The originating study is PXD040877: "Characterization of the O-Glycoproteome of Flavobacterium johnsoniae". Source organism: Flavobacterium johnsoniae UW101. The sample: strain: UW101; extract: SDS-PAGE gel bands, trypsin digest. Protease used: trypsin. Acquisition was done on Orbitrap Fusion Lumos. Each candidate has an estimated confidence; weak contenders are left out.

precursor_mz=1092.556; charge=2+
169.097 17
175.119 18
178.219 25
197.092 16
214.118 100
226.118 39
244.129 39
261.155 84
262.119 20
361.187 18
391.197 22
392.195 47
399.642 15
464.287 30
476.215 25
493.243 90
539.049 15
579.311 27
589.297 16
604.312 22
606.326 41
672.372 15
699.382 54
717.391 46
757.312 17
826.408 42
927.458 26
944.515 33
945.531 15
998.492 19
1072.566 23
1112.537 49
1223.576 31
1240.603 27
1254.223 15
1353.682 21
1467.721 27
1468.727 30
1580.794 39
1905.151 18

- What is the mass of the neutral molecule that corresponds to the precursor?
  Result 2183.097 Da; calc: (m/z − 1.00728) × 2.

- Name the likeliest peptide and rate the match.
  VNFDKLNLQNATGYLTMNK
Posterior probability: 99%

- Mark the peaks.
  197.09 → b2-17
214.12 → b2
244.13 → y2-17
261.16 → y2
262.12 → internal-NF
361.19 → b3
391.20 → internal-FDK
392.20 → y3
476.22 → b4
493.24 → y4
589.30 → y5-17
604.31 → b5
606.33 → y5
699.38 → b6-18
717.39 → b6
826.41 → y7
927.46 → y8
944.52 → b8
998.49 → y9
1072.57 → b9
1112.54 → y10
1223.58 → y11-17
1240.60 → y11
1353.68 → y12
1467.72 → y13
1468.73 → y13 iso1
1580.79 → y14